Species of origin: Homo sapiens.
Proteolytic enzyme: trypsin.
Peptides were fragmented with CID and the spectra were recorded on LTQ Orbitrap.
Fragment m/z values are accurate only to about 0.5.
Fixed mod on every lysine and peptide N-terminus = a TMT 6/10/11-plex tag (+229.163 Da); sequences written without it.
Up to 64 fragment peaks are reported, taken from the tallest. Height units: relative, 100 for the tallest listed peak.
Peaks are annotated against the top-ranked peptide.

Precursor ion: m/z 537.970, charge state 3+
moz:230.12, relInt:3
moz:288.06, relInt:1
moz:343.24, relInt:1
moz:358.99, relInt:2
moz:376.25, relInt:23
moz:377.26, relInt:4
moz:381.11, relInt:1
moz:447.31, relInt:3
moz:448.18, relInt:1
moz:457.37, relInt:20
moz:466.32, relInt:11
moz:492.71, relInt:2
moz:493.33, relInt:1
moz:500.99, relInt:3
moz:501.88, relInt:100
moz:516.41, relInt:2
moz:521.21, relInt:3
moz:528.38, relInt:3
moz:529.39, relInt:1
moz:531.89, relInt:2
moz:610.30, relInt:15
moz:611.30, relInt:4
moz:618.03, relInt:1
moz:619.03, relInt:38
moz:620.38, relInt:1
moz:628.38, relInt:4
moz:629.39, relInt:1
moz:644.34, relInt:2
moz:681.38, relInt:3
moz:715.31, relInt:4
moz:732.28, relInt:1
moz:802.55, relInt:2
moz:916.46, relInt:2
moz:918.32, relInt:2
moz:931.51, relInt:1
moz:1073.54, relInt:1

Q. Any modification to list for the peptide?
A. None.

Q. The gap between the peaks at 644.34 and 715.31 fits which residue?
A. Observed difference: 70.97. Matching residue: alanine (A). Residue mass: 71.04.

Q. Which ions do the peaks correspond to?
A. 376.25: y(1); 610.30: y(3); 681.38: y(4); 644.34: b(4); 715.31: b(5); 466.32: b(7)^2; 501.88: b(8)^2; 1073.54: b(9); 619.03: b(10)^2; 521.21: y(2)-H2O; 457.37: b(7)-H2O^2; 528.38: b(9)-H2O^2; 531.89: p-H2O^3; 377.26: y(1) 13C; 611.30: y(3) 13C

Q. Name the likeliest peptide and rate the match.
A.
* SVVEASEAAYK, probability 99%

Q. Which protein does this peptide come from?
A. 14-3-3 protein eta (YWHAH, Q04917), residues 145 to 155.

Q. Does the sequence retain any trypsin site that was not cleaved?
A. No, none.

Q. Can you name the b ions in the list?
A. b4, b5, b7, b8, b9 and b10.